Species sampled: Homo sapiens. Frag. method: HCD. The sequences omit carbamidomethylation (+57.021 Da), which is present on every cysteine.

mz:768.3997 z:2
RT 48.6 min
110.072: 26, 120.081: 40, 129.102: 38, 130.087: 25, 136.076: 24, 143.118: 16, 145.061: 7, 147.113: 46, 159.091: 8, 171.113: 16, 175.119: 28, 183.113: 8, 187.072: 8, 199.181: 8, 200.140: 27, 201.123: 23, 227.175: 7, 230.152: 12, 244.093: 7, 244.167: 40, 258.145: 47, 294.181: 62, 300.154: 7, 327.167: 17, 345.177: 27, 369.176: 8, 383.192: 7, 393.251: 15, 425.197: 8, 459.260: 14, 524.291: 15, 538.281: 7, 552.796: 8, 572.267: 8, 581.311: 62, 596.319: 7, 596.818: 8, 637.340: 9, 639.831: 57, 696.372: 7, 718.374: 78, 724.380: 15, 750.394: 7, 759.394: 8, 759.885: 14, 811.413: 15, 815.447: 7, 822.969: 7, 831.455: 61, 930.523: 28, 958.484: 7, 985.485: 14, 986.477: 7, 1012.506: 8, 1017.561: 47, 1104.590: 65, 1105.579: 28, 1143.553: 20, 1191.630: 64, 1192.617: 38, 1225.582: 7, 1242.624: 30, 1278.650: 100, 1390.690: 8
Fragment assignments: 147.113: y1 +K; 294.181: y2 +F; 393.251: y3 +V; 524.291: y4 +M; 581.311: y5 +G; 718.374: y6 +H; 831.455: y7 +L; 930.523: y8 +V; 1017.561: y9 +S; 1104.590: y10 +S; 552.796: y10 2+; 1191.630: y11 +S; 596.319: y11 2+; 1278.650: y12 +S; 639.831: y12 2+; 696.372: y13 2+ +I; 145.061: b2 +SG; 258.145: b3 +I; 345.177: b4 +S; 1012.506: b11; 1143.553: b12 +M; 1242.624: b13 +V; 129.102: y1-H2O; 130.087: y1-NH3; 327.167: b4-H2O; 230.152: a3; 759.394: parent-H2O 2+; 759.885: parent-NH3 2+; 143.118: int(GI-CO); 171.113: int(GI); 183.113: int(IS-H2O); 201.123: int(IS); 425.197: int(HGMV); 110.072: H immonium; 120.081: F immonium; 596.818: y11 2+ isotope
Candidates, best first:
1) SGISSSSVLHGMVFK (0.99)
Mods: none; Calculated mass: 1534.7814 Da; Precursor mass error: +2.3 ppm; Matched intensity: 75%; Bond coverage: 13 of 14; Protein's organism: Homo sapiens; Observed mass: 1534.785 Da; Order taken from the database: S1-G2